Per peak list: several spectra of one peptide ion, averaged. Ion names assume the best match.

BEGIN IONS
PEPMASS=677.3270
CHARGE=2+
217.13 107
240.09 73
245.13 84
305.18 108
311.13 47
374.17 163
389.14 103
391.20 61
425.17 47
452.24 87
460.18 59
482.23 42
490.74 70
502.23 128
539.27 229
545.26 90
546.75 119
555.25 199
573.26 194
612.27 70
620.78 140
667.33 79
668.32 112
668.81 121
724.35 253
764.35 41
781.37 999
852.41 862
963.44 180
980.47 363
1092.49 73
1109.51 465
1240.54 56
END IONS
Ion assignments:
- 305.18: y3 +TGK
- 452.24: y4 +F
- 539.27: y5 +S
- 667.33: y6 +Q
- 724.35: y7 +G
- 781.37: y8 +G
- 391.20: y8++
- 852.41: y9 +A
- 980.47: y10 +Q
- 490.74: y10++
- 1109.51: y11 +E
- 555.25: y11++
- 1240.54: y12 +M
- 620.78: y12++
- 245.13: b2 +LM
- 374.17: b3 +E
- 502.23: b4 +Q
- 573.26: b5 +A
- 764.35: y8-NH3
- 963.44: y10-NH3
- 482.23: y10-NH3++
- 1092.49: y11-NH3
- 546.75: y11-NH3++
- 612.27: b6-H2O
- 217.13: a2
- 545.26: a5
- 668.32: parent-H2O++
- 668.81: parent-NH3++
- 389.14: MEQ internal
- 460.18: MEQA internal
Matches:
1. LMEQAGGQSFTGK - very strong, 99%
Mods: none; Explained intensity: 97%; Bond coverage: 10 of 12; Residues whose order the peaks leave open: T11-K13

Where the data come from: The sample material stems from Zea mays. Fragmentation was carried out by CID.